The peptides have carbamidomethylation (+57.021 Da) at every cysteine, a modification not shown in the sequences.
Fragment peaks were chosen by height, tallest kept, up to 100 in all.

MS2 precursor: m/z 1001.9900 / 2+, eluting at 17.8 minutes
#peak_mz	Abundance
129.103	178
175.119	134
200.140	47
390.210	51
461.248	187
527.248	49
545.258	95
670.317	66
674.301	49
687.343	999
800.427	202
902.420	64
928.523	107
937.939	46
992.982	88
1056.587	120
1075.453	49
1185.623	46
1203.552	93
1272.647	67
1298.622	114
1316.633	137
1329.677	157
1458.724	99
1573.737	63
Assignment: KATEDEGSEQKIPEATNR
Probability: 99%
Chemical formula: C81H135N25O34 | Theoretical neutral mass: 2001.9603 Da | Precursor error: +2.6 ppm | Share of listed intensity explained: 95% | Cleavages seen: 14 of 17 | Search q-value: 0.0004 | Order taken from the database: T3-E4, P13-E14, T16-N17
Annotated peaks: y6 at 687.34, y7 at 800.43, y4 at 461.25, y12 at 1329.68, b12 at 1316.63, y1 at 175.12, y9 at 1056.59, b12-H2O at 1298.62, y8 at 928.52, y13 at 1458.72, b5 at 545.26, b11 at 1203.55, parent-H2O^2+ at 992.98, y11 at 1272.65, y6-NH3 at 670.32, y16^2+ at 902.42, y14 at 1573.74, y3 at 390.21, b6 at 674.30, b5-H2O at 527.25, b10 at 1075.45, b2 at 200.14, y17^2+ at 937.94, y10 at 1185.62

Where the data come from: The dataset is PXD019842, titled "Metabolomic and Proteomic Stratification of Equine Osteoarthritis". Sample source (organism): Equus caballus. Sample details: material: synovial fluid; extract: native (no depletion). Digestion protease: trypsin. The measurements were made on Q Exactive.